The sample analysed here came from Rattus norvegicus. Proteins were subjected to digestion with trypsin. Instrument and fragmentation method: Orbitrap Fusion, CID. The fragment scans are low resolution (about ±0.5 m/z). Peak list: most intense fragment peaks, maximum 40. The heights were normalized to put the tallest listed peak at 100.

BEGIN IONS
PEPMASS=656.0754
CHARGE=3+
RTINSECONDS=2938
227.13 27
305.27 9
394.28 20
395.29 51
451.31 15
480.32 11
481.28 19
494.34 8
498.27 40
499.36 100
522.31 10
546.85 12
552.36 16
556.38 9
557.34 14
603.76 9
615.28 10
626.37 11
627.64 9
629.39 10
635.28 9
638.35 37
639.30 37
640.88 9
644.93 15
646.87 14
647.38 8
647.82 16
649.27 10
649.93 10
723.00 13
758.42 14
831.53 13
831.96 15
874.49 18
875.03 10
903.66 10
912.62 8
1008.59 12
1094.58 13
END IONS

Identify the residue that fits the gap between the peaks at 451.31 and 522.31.
The difference is 71.00, which corresponds to alanine (A), residue mass 71.04.

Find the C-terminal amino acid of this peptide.
K (lysine).

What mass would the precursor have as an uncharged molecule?
M = (m/z − 1.00728) × 3 = 1965.204 Da.

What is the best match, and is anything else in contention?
{"(+304.21)-K(+304.21)IEISQHAK(+304.21)": "99%"}

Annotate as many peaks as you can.
451.31 -> y1+ | 522.31 -> y2+ | 394.28 -> y4++ | 874.49 -> y5+ | 494.34 -> y6++ | 615.28 -> y8++ | 546.85 -> b4++ | 723.00 -> b7++ | 758.42 -> b8++

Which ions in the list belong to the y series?
y1, y2, y4, y5, y6 and y8.

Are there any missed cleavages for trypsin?
Missed cleavage count: 1; located after K1.

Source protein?
Large ribosomal subunit protein eL43 (Rpl37a, P61515), residues 28 to 36; it is shared, with other genes numbering 3.

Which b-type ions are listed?
b4, b7 and b8.